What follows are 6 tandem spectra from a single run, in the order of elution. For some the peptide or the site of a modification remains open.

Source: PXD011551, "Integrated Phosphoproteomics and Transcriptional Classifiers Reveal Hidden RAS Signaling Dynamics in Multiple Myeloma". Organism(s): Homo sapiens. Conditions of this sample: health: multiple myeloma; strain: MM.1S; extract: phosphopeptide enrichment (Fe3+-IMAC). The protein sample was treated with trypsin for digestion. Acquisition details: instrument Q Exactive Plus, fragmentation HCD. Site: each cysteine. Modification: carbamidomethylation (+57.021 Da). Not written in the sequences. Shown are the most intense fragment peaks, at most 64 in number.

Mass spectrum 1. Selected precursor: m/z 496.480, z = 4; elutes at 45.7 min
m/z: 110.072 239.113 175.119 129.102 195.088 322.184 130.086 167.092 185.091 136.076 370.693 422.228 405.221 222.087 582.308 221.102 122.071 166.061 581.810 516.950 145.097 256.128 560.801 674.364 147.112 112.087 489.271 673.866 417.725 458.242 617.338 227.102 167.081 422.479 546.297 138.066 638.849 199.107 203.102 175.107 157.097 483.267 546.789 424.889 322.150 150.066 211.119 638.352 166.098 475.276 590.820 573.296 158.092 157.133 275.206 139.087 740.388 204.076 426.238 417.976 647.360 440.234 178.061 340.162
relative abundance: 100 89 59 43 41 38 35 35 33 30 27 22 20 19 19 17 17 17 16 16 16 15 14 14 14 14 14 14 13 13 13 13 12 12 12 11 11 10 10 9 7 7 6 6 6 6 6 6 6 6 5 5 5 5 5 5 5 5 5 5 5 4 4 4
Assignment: THTT(+79.97)ALAGRSPS(+79.97)PASGRR [70%]; else THTTALAGRS(+79.97)PS(+79.97)PASGRR [10%]; else THTT(+79.97)ALAGRS(+79.97)PSPASGRR [10%]; else THT(+79.97)TALAGRSPS(+79.97)PASGRR [5%]
Protein match: Serine/arginine repetitive matrix protein 2 (SRRM2, Q9UQ35)
Ions assigned (top candidate): H immonium 110.072, R-NH3 immonium 112.087, y3+++ 130.086, y1-NH3 158.092, y1 175.119, a2 211.119, b2-H2O 221.102, b2 239.113, int. PAS 256.128, b3-H2O 322.150, y6++ 322.184, b3 340.162, y8-H3PO4++ 405.221, y4-NH3 458.242, y4 475.276, y12-H3PO4++ 590.820, y13-H3PO4++ 647.360

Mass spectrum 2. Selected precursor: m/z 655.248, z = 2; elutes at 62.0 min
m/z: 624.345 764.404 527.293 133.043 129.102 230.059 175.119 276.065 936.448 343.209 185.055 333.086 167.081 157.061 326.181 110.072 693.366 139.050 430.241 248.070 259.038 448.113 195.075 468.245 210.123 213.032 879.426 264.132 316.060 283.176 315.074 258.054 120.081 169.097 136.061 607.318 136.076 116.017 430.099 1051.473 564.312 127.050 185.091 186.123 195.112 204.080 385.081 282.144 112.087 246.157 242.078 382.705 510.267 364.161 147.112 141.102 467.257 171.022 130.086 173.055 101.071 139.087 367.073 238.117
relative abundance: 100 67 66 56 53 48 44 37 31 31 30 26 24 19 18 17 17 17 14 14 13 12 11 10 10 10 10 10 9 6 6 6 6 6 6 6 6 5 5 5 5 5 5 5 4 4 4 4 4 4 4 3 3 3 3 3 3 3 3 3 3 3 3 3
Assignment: CDGDAS(+79.97)PPSPAR [99%]
Calculated mass: 1308.4806 Da | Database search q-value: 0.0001 | Protein match: Histone RNA hairpin-binding protein (SLBP, Q14493)
Ions assigned: R-NH3 immonium 112.087, a1 133.043, int. PA-CO 141.102, int. PS-H2O 167.081, int. PA 169.097, int. DG 173.055, y1 175.119, int. PS 185.091, int. PP 195.112, y2 246.157, a2 248.070, b2-H2O 258.054, int. PPS-H2O 264.132, b2 276.065, int. PPS 282.144, b3-H2O 315.074, y3-NH3 326.181, b3 333.086, y3 343.209, y8-H3PO4++ 382.705, b4-H2O 430.099, y4 430.241, b4 448.113, y5-NH3 510.267, y5 527.293, y6-NH3 607.318, y6 624.345, y7-H3PO4 693.366, y8-H3PO4 764.404, y9-H3PO4 879.426, y10-H3PO4 936.448, y11-H3PO4 1051.473

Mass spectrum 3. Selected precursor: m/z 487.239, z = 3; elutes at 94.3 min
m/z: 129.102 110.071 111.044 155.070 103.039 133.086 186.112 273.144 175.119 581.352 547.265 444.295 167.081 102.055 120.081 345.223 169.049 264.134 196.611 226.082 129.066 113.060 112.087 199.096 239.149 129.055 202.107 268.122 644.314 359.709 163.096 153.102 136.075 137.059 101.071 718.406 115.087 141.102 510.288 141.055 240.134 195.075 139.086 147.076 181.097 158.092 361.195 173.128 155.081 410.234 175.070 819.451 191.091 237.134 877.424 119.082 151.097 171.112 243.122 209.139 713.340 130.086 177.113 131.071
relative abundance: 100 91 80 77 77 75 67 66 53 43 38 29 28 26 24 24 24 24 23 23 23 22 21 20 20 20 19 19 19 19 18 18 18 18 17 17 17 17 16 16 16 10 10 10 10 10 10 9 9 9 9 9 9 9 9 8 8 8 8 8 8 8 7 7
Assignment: SSS(+79.97)VSLTHHVGLR [85%]; else S(+79.97)SSVSLTHHVGLR [5%]; else SS(+79.97)SVSLTHHVGLR [5%]
Calculated mass: 1458.6980 Da | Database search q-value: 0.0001 | Protein match: cGMP-inhibited 3',5'-cyclic phosphodiesterase 3B (PDE3B, Q13370)
Ions assigned (top candidate): H immonium 110.071, R-NH3 immonium 112.087, a2 147.076, y1-NH3 158.092, b2 175.070, y1 175.119, y3 345.223, y6++ 359.709, y7++ 410.234, y4 444.295, y9++ 510.288, y5 581.352, b7-H3PO4 644.314, y6 718.406, y7 819.451

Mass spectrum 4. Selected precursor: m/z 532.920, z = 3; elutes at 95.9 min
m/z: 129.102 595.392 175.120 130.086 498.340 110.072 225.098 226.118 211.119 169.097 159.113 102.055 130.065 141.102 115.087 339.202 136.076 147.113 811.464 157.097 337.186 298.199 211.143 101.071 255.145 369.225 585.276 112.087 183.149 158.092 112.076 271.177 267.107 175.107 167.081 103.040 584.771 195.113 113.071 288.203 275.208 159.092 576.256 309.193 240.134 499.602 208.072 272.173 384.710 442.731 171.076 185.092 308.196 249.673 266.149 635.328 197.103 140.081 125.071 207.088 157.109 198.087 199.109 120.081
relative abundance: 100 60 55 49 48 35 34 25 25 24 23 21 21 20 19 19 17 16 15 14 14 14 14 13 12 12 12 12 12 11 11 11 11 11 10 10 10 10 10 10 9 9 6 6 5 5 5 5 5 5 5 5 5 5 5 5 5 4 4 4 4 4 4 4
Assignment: TT(+79.97)SQCKSEPPLLR [60%]; else TTS(+79.97)QCKSEPPLLR [25%]; else T(+79.97)TSQCKSEPPLLR [10%]
Protein match: Uridine-cytidine kinase-like 1 (UCKL1, Q9NWZ5)
Ions assigned (top candidate): Q immonium 101.071, E immonium 102.055, R-NH3 immonium 112.087, y1-H2O 157.109, y1-NH3 158.092, y1 175.120, b2-H3PO4 185.092, y4++ 249.673, y2-NH3 271.177, y2 288.203, y5++ 298.199, int. PPL 308.196, y4 498.340, y5 595.392, y7 811.464

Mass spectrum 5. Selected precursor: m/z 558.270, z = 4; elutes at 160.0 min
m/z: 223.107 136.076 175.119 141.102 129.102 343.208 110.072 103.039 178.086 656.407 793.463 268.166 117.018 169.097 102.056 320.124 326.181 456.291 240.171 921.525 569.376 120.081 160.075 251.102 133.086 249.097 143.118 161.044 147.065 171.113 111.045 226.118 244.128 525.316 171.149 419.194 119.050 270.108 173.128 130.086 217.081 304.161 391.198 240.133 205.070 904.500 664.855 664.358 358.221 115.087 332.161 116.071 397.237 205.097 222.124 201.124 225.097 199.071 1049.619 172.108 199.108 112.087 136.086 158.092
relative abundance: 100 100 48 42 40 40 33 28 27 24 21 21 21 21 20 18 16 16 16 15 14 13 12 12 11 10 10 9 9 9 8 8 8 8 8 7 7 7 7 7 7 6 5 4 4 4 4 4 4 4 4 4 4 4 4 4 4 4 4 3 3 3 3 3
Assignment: SYS(+79.97)VVASEYDKQHSILPAR [70%]; else SYSVVAS(+79.97)EYDKQHSILPAR [25%]
Protein match: E3 ubiquitin-protein ligase MYCBP2 (MYCBP2, O75592)
Ions assigned (top candidate): E immonium 102.056, H immonium 110.072, R-NH3 immonium 112.087, Y immonium 136.076, int. PA-CO 141.102, int. VA-CO 143.118, y1-NH3 158.092, int. PA 169.097, int. VA 171.113, y3++ 172.108, int. SI-CO 173.128, y1 175.119, int. SE-H2O 199.071, int. SI 201.124, int. SE 217.081, a2 223.107, int. HS 225.097, int. DK 244.128, b2 251.102, b3-H3PO4 320.124, y3-NH3 326.181, y3 343.208, y7++ 397.237, b4-H3PO4 419.194, y4 456.291, y9++ 525.316, y5 569.376, y6 656.407, y11++ 664.358, y11++ isotope 664.855, y7 793.463, y8-NH3 904.500, y8 921.525, y9 1049.619

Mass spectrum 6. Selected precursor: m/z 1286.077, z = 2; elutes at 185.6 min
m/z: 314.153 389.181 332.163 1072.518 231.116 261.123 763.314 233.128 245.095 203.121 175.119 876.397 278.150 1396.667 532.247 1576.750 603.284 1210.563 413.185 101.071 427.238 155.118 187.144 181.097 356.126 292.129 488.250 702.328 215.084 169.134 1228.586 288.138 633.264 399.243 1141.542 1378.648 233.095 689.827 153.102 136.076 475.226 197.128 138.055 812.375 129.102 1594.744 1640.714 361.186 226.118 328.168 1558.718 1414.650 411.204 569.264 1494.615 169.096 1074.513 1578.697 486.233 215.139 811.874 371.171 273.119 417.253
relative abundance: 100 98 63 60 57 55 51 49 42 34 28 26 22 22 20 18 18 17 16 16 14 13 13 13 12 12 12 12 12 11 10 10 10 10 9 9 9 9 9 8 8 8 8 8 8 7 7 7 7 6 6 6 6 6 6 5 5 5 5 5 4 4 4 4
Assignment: VMTIPYQPM(+15.99)PASS(+79.97)PVICAGGQDR [95%]
Calculated mass: 2570.1369 Da | Protein match: Poly(rC)-binding protein 1 (PCBP1, Q15365)
Ions assigned: Q immonium 101.071, Y immonium 136.076, int. PA 169.096, int. PV-CO 169.134, y1 175.119, int. TI-CO 187.144, int. PV 197.128, a2 203.121, int. MT-H2O 215.084, int. TI 215.139, int. QP 226.118, b2 231.116, int. MT 233.095, int. PY-CO 233.128, int. PM(+15.99) 245.095, int. PY 261.123, y2-NH3 273.119, int. YQ 292.129, b3-H2O 314.153, b3 332.163, int. PYQ 389.181, int. PM(+15.99)PA 413.185, b4-H2O 427.238, y4 475.226, int. PYQP 486.233, y5 532.247, y6 603.284, y7 763.314, y8 876.397, y10 1072.518, y11-H3PO4 1141.542, y14-H3PO4 1396.667